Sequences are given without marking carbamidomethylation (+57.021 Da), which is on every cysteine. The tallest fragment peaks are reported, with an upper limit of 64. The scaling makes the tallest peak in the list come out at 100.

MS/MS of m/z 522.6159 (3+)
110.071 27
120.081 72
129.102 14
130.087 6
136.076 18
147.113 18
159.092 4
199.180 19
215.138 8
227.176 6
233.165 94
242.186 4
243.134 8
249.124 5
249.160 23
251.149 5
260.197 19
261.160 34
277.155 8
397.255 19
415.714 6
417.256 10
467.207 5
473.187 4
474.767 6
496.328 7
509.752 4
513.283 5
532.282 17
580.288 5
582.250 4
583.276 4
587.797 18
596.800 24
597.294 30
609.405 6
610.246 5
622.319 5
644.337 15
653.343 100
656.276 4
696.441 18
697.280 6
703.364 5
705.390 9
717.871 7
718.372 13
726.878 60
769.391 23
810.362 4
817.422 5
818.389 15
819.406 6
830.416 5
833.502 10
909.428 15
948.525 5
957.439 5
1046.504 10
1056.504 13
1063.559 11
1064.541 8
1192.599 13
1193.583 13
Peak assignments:
ion	m/z
imm H	110.07
imm F	120.08
y1-H2O	129.10
y1-NH3	130.09
y1	147.11
internal LE-CO	215.14
a2	233.17
y2-H2O	242.19
internal LE	243.13
internal HL	251.15
y2	260.20
b2	261.16
y3	397.26
y7^2+	417.26
internal LEDD	473.19
y8^2+	474.77
y4	496.33
y9^2+	532.28
y10-H2O^2+	587.80
y10^2+	596.80
y5	609.41
y11-H2O^2+	644.34
y11^2+	653.34
y6	696.44
y12-H2O^2+	717.87
y12-NH3^2+	718.37
y12^2+	726.88
y7	833.50
y8	948.53
b8	957.44
y9	1063.56
y10	1192.60
ID: IFLEDDHSLVHLK, firm
Molecular formula: C72H112N18O21
Peptide ends: one end was not made by the enzyme

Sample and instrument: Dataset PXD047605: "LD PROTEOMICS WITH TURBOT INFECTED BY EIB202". Source organism: Scophthalmus maximus. Experimental condition: material: liver lipid droplets; time: 48 hours post-injection; treatment: PBS injection (control). Protein digestion was performed with trypsin. Mass spectrometer Q Exactive HF, fragmentation HCD.